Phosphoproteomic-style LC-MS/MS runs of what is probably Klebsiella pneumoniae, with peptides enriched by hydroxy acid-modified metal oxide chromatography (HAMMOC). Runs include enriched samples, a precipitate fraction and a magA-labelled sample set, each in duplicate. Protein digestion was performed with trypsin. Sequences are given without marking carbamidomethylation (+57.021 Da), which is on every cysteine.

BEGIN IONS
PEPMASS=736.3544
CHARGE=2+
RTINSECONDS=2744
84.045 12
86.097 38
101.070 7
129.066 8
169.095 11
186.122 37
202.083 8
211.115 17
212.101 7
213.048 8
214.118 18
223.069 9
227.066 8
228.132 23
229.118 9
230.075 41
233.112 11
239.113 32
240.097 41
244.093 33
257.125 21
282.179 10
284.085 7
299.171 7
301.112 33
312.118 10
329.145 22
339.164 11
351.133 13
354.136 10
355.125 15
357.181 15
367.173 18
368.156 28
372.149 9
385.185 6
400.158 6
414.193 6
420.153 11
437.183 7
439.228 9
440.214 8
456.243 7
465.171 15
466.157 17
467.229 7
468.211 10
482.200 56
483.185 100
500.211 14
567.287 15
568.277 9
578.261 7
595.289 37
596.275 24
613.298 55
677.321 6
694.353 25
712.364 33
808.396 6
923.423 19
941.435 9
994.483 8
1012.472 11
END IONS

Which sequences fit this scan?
{"QQQDLVNDALNVD": "99%"}

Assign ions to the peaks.
Q-NH3 immonium: 84.045
L/I immonium: 86.097
a1: 101.070
int. VN-CO: 186.122
int. ND-CO: 202.083
int. VN: 214.118
int. LN: 228.132
int. DL: 229.118
int. ND: 230.075
y2: 233.112
b2-H2O: 239.113
b2-NH3: 240.097
int. QD: 244.093
b2: 257.125
int. ALN: 299.171
int. NDA: 301.112
y3-H2O: 329.145
int. QDL: 357.181
b3-H2O: 367.173
b3-NH3: 368.156
int. QQD: 372.149
b3: 385.185
int. NDAL: 414.193
int. QDLV: 456.243
b4-H2O: 482.200
b4-NH3: 483.185
b4: 500.211
b5-H2O: 595.289
b5-NH3: 596.275
b5: 613.298
b6-H2O: 694.353
b6: 712.364
b7-H2O: 808.396
b8-H2O: 923.423
b8: 941.435
b9: 1012.472

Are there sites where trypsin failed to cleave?
No.

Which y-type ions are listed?
y2.

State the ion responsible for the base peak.
You are looking at b4-NH3 at m/z 483.185, which corresponds to the first 4 residues (QQQD), charge 1+ after loss of ammonia.

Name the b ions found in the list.
b2, b3, b4, b5, b6, b8 and b9.